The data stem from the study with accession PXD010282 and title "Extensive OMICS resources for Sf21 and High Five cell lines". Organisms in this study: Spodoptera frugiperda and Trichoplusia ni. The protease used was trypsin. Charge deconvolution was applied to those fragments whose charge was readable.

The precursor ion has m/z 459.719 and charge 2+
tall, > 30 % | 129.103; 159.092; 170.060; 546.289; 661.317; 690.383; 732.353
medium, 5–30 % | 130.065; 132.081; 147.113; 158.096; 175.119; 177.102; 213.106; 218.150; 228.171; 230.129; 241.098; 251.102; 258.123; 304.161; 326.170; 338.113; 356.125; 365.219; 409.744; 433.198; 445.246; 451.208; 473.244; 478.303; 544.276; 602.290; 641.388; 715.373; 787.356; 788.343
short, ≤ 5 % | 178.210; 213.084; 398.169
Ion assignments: 159.092: Imm-W | 175.119: y1 | 230.129: a2 | 258.123: b2 | 304.161: y2 | 433.198: y3 | 451.208: precursor-NH3^2+ | 546.289: y4 | 661.317: y5 | 732.353: y6
Sequence: WADIEER (prob. 0.99)
Modifications: none | Elemental formula: C40H59N11O14 | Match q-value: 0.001 | Stretches of unproven order: none